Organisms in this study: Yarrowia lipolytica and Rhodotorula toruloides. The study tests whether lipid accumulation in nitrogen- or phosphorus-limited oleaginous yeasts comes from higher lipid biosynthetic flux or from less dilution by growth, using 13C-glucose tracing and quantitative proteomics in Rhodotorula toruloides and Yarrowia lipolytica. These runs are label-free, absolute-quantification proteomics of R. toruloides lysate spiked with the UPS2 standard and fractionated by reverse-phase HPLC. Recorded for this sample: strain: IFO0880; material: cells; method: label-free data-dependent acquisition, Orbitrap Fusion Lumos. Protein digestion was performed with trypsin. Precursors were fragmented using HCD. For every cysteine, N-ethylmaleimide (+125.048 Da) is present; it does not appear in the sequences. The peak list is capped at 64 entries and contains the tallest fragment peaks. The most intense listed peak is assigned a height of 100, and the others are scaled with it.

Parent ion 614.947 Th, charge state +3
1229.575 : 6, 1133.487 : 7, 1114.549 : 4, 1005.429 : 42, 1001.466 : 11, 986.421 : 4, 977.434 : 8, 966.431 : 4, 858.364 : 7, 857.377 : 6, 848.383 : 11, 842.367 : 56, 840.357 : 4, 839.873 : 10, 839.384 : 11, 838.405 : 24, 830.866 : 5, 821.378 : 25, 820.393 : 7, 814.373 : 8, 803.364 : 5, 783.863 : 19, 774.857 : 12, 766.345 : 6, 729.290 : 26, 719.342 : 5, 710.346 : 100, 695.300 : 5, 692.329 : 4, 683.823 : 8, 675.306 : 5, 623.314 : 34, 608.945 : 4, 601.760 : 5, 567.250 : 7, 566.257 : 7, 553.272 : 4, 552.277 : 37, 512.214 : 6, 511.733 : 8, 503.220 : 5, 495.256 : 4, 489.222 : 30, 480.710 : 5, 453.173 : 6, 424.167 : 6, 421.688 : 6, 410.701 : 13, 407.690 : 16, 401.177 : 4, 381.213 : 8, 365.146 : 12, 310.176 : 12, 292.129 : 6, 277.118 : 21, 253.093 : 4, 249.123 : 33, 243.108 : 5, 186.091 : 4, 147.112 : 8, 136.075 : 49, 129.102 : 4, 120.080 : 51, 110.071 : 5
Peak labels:
| m/z | ion |
|---|---|
| 147.112 | y1 |
| 310.176 | y2 |
| 381.213 | y3 |
| 495.256 | y4 |
| 552.277 | y5 |
| 623.314 | y6 |
| 710.346 | y7 |
| 838.405 | y8 |
| 1001.466 | y9 |
| 1114.549 | y10 |
| 1229.575 | y11 |
| 683.823 | y12 2+ |
| 719.342 | y13 2+ |
| 783.863 | y14 2+ |
| 848.383 | y15 2+ |
| 277.118 | b2 |
| 729.290 | b6 |
| 365.146 | b6 2+ |
| 842.367 | b7 |
| 421.688 | b7 2+ |
| 1005.429 | b8 |
| 503.220 | b8 2+ |
| 1133.487 | b9 |
| 567.250 | b9 2+ |
| 129.102 | y1-H2O |
| 692.329 | y7-H2O |
| 820.393 | y8-H2O |
| 821.378 | y8-NH3 |
| 410.701 | y8-H2O 2+ |
| 675.306 | y12-NH3 2+ |
| 774.857 | y14-H2O 2+ |
| 839.384 | y15-H2O 2+ |
| 601.760 | b10-H2O 2+ |
| 840.357 | b15-NH3 2+ |
| 249.123 | a2 |
| 814.373 | a7 |
| 977.434 | a8 |
| 608.945 | p-H2O 3+ |
| 243.108 | int(AGN) |
| 253.093 | int(HD) |
| 292.129 | int(YQ) |
| 453.173 | int(EAHD) |
| 110.071 | immonium H |
| 120.080 | immonium F |
| 136.075 | immonium Y |
Call: FEEAHDLYQSAGNAYK (99%)
Modifications: none; Monoisotopic mass: 1841.8220 Da; Share of listed intensity explained: 84%; Bond coverage: 15 of 15; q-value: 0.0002; Precursor neutral mass: 1841.819 Da; Residues whose order the peaks leave open: none